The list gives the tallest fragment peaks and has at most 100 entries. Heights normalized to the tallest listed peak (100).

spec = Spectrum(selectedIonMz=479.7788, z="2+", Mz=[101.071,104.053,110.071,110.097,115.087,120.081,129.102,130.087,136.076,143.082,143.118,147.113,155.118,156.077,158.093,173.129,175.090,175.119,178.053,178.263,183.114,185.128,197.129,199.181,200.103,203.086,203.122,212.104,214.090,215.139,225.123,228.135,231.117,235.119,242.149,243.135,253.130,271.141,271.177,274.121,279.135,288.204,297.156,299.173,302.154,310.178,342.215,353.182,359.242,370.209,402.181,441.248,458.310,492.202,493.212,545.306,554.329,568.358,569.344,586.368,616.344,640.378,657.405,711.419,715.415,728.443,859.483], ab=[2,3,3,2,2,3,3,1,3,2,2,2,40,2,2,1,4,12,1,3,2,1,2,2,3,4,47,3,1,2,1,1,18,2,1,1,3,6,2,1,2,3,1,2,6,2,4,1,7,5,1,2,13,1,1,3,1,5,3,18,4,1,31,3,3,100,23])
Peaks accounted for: y1 at 175.119, y2 at 288.204, y3 at 359.242, y4 at 458.310, y5 at 586.368, y6 at 657.405, y7 at 728.443, y8 at 859.483, b2 at 231.117, b3 at 302.154, y1-NH3 at 158.093, y2-NH3 at 271.177, y3-NH3 at 342.215, y5-NH3 at 569.344, y6-NH3 at 640.378, y7-NH3 at 711.419, a2 at 203.122, internal AA-CO at 115.087, internal AA at 143.082, internal MA-CO at 175.090, internal AL at 185.128, internal AQ at 200.103, internal MA at 203.086, internal QV at 228.135, internal AAQ at 271.141, internal MAA at 274.121, internal AQV at 299.173, internal AAQV at 370.209, internal MAAQ at 402.181, Q immonium at 101.071, M immonium at 104.053
Top hit: VMAAQVALR (confident)
PTMs: none; Molecular formula: C41H75N13O11S; Calculated mass: 957.5430 Da; Mass error: +0.1 ppm; Explained intensity: 74%; Cleavages seen: 8 of 8; Order not shown by the fragments: none

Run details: The sample analysed here came from Mus musculus. Sample conditions: strain: EGFP-SSC cell line; material: spermatogonial stem cell lysate; time: 48 h differentiation co-culture; extract: biotin-streptavidin peptide pull-down, on-bead digest. Digested with trypsin. What were the spectra measured on? Orbitrap Fusion Lumos. The software merged each recognised isotope cluster into one peak at charge 1.